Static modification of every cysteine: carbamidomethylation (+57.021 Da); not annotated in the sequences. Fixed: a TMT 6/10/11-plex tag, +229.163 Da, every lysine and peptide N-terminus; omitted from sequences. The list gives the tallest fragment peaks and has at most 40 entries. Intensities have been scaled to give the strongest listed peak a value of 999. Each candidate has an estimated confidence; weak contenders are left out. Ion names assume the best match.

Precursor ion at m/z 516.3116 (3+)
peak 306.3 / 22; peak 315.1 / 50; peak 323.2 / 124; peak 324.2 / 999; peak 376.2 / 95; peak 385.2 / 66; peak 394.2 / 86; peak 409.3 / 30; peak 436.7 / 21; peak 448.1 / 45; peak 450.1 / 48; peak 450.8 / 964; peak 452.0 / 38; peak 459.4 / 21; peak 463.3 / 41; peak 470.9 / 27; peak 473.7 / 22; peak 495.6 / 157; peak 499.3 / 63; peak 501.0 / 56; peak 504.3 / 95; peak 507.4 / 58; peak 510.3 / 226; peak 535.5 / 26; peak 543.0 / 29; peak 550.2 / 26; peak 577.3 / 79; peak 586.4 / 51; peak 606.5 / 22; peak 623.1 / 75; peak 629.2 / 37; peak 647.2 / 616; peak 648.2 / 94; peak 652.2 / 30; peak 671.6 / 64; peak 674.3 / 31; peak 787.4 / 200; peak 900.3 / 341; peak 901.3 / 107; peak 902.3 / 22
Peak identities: 376.2 y1 +K, 463.3 y2 +S, 647.2 y4 +PS, 324.2 y4(2+), 409.3 y6(2+) +GL, 495.6 y8(2+) +AT, 787.4 b6, 394.2 b6(2+), 450.8 b7(2+) +L, 499.3 b8(2+) +P, 586.4 b10(2+) +SS, 577.3 b10-H2O(2+), 510.3 precursor-H2O(3+), 648.2 y4 M+1
ID: TNLATGLPSSK
Confidence in the match: 99%
Other possibilities: -
Mods: only the fixed ones
Formula: C62[13C]8H121N15[15N]2O21
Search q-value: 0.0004
Taxon: Mus musculus
Residues whose order the peaks leave open: T1-L3, A4-T5

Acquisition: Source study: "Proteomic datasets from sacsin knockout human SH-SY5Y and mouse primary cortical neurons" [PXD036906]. The sample comes from Mus musculus. The digest was prepared with trypsin. Fragmentation mode: CID. MS2 resolution: low (0.5 m/z tolerance).